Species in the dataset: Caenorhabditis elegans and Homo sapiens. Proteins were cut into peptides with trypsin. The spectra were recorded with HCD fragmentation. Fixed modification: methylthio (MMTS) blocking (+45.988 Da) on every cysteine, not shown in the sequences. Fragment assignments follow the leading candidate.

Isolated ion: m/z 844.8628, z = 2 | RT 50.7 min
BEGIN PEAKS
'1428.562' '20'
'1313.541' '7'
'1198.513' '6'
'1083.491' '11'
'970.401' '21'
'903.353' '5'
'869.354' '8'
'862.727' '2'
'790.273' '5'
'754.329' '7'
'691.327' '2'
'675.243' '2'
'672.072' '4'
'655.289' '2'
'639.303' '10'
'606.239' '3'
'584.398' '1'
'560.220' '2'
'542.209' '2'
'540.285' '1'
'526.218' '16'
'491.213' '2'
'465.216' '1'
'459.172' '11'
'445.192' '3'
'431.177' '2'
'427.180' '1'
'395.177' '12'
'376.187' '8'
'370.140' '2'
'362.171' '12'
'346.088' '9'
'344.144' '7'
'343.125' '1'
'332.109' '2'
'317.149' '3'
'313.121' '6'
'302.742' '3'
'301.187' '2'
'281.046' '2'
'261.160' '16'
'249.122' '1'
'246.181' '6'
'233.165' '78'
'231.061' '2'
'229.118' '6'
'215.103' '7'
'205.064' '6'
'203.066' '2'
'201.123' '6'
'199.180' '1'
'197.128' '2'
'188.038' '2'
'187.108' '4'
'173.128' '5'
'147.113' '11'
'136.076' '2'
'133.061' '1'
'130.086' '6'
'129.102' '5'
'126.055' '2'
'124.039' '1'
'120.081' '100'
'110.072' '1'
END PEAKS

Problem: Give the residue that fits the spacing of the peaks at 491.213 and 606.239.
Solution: Here the gap is 115.026, a match for aspartate (D) with its residue mass of 115.027.

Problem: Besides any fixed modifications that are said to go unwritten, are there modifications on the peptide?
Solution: Negative.

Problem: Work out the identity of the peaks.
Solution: 147.113 y1 +K | 246.181 y2 +V | 395.177 y3 +C | 526.218 y4 +M | 639.303 y5 +I | 754.329 y6 +D | 869.354 y7 +D | 970.401 y8 +T | 1083.491 y9 +L | 1198.513 y10 +D | 1313.541 y11 +D | 1428.562 y12 +D | 261.160 b2 +FL | 376.187 b3 +D | 491.213 b4 +D | 606.239 b5 +D | 129.102 y1-18 | 130.086 y1-17 | 233.165 a2 | 201.123 int. LD-28 | 203.066 int. DD-28 | 229.118 int. LD | 231.061 int. DD | 281.046 int. MC | 332.109 int. TDD | 344.144 int. LDD | 346.088 int. DDD | 445.192 int. DDLT | 459.172 int. LDDD | 120.081 Imm-F

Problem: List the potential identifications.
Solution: FLDDDLTDDIMCVK (confidence 0.99)

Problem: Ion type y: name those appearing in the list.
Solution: y1, y2, y3, y4, y5, y6, y7, y8, y9, y10, y11 and y12.